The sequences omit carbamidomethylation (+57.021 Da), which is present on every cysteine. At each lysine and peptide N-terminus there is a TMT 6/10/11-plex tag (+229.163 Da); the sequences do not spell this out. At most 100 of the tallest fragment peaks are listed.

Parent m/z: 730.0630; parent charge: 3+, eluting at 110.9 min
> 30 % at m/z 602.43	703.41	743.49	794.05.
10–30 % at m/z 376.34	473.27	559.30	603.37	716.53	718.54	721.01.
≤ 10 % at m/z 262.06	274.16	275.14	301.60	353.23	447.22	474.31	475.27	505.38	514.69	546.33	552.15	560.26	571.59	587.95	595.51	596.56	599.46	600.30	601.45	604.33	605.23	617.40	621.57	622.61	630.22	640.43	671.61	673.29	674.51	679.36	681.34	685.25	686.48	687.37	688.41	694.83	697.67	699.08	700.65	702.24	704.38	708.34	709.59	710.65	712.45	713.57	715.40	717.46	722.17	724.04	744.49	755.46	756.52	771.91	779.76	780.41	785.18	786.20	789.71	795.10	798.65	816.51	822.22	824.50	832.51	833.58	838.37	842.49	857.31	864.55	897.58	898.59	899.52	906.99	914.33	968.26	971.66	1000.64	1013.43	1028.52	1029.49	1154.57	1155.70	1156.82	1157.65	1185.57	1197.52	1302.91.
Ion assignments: y(1) (376.34), y(2) (505.38), y(3) (602.43), y(4) (703.41), y(5) (816.51), y(6)²⁺ (473.27), b(3) (559.30), b(5) (755.46), b(8) (1028.52), b(9) (1157.65), b(12)²⁺ (743.49), b(13)²⁺ (794.05), b(6)-H2O (824.50), b(3) iso1 (560.26), y(3) iso1 (603.37), y(4) iso1 (704.38), b(5) iso1 (756.52), b(8) iso1 (1029.49)
Possible peptides:
#1 ESLPVSGEESQLTPEK (high, 99%)
Mods: only the fixed ones
Formula: C89[13C]8H160N20[15N]2O34
Calculated mass: 2187.1676 Da
Precursor error: -0.2 ppm
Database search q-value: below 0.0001
From protein: A-kinase anchor protein 11 (AKAP11, Q9UKA4)
Location: 969-984
Taxon: Homo sapiens
Order taken from the database: E1-L3, P4-V5, S6-E8

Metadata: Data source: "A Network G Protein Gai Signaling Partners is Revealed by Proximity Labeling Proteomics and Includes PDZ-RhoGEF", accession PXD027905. The biological material was derived from Homo sapiens. The protease used was trypsin. Run on Orbitrap Fusion, fragmented with CID. MS2 resolution: low (0.5 m/z tolerance).